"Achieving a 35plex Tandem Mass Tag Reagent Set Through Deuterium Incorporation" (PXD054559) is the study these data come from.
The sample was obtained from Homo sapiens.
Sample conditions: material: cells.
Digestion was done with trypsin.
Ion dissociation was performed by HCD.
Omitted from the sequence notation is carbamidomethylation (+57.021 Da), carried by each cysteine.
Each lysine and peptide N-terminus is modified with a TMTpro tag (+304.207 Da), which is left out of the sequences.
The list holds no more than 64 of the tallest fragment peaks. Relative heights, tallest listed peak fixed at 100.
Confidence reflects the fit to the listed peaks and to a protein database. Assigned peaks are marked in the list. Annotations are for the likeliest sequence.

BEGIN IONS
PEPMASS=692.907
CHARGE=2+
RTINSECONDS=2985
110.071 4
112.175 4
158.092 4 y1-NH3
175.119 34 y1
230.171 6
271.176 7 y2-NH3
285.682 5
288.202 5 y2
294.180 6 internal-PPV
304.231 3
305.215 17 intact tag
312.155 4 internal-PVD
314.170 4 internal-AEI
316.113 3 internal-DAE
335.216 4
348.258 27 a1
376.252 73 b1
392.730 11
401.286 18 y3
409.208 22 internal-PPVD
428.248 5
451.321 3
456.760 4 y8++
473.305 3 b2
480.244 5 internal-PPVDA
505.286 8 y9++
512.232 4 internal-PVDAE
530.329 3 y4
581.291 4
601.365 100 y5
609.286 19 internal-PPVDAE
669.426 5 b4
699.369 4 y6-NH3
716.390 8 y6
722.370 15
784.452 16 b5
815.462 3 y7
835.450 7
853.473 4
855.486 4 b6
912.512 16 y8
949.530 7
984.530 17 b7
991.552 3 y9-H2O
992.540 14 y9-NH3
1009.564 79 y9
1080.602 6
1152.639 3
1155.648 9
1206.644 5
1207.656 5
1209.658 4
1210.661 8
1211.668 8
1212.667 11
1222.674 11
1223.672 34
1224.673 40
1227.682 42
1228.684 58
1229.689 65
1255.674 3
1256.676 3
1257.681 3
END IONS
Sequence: APPVDAEILR - near certain
Monoisotopic mass: 1383.8047 Da
Share of listed intensity explained: 57%
Cleavages seen: 9 of 9
Residues the ladder does not order: none